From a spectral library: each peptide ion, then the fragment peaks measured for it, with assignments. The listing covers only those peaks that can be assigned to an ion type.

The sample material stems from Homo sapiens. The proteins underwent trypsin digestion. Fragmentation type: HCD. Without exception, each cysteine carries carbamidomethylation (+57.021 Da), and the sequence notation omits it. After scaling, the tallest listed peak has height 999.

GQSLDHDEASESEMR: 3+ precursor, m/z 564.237
169.060 (999)(b2-NH3)  186.087 (948)(b2)  753.310 (944)(b7)  522.233 (940)(y4)  306.159 (829)(y2)
738.306 (710)(y6)  110.071 (644)(imm(H))  1053.413 (502)(y9)  595.740 (493)(y10^2)  809.343 (483)(y7)
175.119 (384)(y1)  651.275 (375)(y5)  253.092 (343)(internal-DH)  938.385 (298)(y8)  653.250 (295)(y11^2)
744.807 (265)(y13-H2O^2 13C)  102.055 (260)(imm(E))  173.128 (240)(internal-SL-CO)  217.081 (233)(internal-SE)  744.305 (233)(y13-H2O^2)
225.098 (204)(internal-DH-CO)  189.086 (185)(internal-SE-CO)  368.120 (185)(internal-DHD)  199.071 (150)(internal-SE-H2O)  435.201 (148)(y3)
709.793 (146)(y12^2)  158.092 (132)(a2)  289.132 (132)(y2-NH3)  633.264 (128)(y5-H2O)  453.208 (126)(internal-SLDH)
273.118 (123)(b3)  644.247 (122)(y11-H2O^2)  101.071 (119)(imm(Q))  201.123 (98)(internal-SL)  255.108 (86)(b3-H2O)
Assignment confidence: very high

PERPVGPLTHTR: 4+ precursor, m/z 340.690
276.168 (999)(y2)  514.277 (952)(y4)  636.349 (849)(b6)  413.228 (822)(y3)  110.072 (750)(imm(H))
175.120 (597)(y1)  239.116 (410)(internal-TH)  254.163 (394)(internal-RP)  383.206 (373)(b3)  496.265 (355)(y4-H2O)
169.134 (310)(internal-PV-CO)  155.082 (287)(internal-GP)  286.151 (266)(internal-ER)  627.362 (252)(y5)  227.104 (199)(b2)
395.216 (198)(y3-H2O)  318.681 (190)(b6^2)  410.251 (184)(internal-RPVG)  609.353 (177)(y5-H2O)  197.130 (176)(internal-PV)
127.087 (175)(internal-GP-CO)  199.109 (175)(a2)  157.109 (98)(y1-H2O)  158.093 (97)(y1-NH3)  112.088 (96)(imm(R-NH3))
579.330 (80)(b5)  367.207 (77)(b7^2)  365.196 (76)(b3-H2O)  551.334 (71)(a5)  258.157 (69)(y2-H2O)
198.110 (59)(y3-H2O^2)  221.105 (56)(internal-TH-H2O)  366.181 (54)(b3-NH3)  480.262 (52)(b4)
Assignment confidence: high

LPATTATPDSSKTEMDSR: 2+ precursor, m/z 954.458
262.152 (999)(y2)  1252.560 (569)(y11)  252.136 (468)(internal-PAT-H2O)  1040.471 (301)(y9)  270.146 (217)(internal-PAT)
1353.602 (179)(y12)  169.098 (159)(internal-PA)  508.221 (126)(y4)  141.103 (125)(internal-PA-CO)  1424.651 (78)(y13)
211.145 (68)(b2)  183.150 (68)(a2)  1646.758 (62)(b16)  383.232 (55)(b4)  365.220 (55)(b4-H2O)
537.307 (53)(b6-H2O)  638.356 (52)(b7-H2O)  738.312 (46)(y6)  264.172 (42)(b3-H2O)  442.232 (42)(internal-PATTA)
175.120 (39)(y1)  158.093 (38)(y1-NH3)  173.094 (33)(internal-AT)
Assignment confidence: very high

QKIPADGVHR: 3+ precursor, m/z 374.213
175.119 (999)(y1)  86.097 (888)(imm(L/I))  376.196 (880)(y7^2)  583.296 (627)(y5)  312.178 (610)(y2)
240.134 (585)(b2-NH3)  468.269 (578)(y4)  84.082 (508)(imm(K-NH3))  110.072 (479)(imm(H))  654.334 (411)(y6)
234.639 (365)(y4^2)  84.045 (284)(imm(Q-NH3))  88.040 (262)(imm(D))  169.098 (247)(internal-PA)  141.103 (239)(internal-PA-CO)
239.151 (238)(b2-H2O)  368.210 (237)(prec-H2O^3)  367.190 (233)(y7-H2O^2)  156.593 (227)(y2^2)  284.125 (176)(internal-PAD)
751.383 (173)(y7)  101.072 (125)(a1)  450.272 (115)(b4-NH3)  411.246 (109)(y3)  112.088 (108)(imm(R-NH3))
352.236 (107)(b3-H2O)  432.739 (105)(y8^2)
Assignment confidence: very high